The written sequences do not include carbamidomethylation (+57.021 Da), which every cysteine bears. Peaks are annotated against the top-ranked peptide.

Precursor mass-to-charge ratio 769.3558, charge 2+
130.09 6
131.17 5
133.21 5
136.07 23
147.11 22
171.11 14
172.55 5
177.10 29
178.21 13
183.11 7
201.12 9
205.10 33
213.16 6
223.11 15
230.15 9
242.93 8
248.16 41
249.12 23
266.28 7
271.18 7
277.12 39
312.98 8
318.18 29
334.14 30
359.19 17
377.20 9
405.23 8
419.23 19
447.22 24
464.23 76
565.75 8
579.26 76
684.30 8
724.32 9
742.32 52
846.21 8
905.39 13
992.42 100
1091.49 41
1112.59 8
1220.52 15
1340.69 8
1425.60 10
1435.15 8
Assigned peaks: {"147.11": "y1", "248.16": "y2", "377.20": "y3", "464.23": "y4", "579.26": "y5", "742.32": "y6", "905.39": "y7", "992.42": "y8", "1091.49": "y9", "1220.52": "y10", "684.30": "y11++", "171.11": "b2", "318.18": "b3", "447.22": "b4", "130.09": "y1-NH3", "230.15": "y2-H2O", "359.19": "y3-H2O", "724.32": "y6-H2O", "419.23": "a4", "177.10": "int(GF-CO)", "205.10": "int(GF)", "249.12": "int(FE-CO)", "277.12": "int(FE)", "334.14": "int(GFE)", "136.07": "Y immonium"}
Match: LGFEVSYYN[+0.9840]SETK
Est. probability: 0.99
Molecular formula: C70H100N14O25; Calculated monoisotopic mass: 1536.6984 Da; Precursor error: -0.9 ppm; Matched intensity: 83%; Backbone bonds with an ion: 11 of 12; Protein: SusC-like TonB-dependent receptor (Fjoh_4559, A5FB67); Stretches of unproven order: L1-G2

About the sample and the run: The sample derives from Flavobacterium johnsoniae UW101. The sample: strain: UW101; extract: SDS-PAGE gel bands, trypsin digest. Proteins were subjected to digestion with trypsin. Run on Orbitrap Fusion Lumos.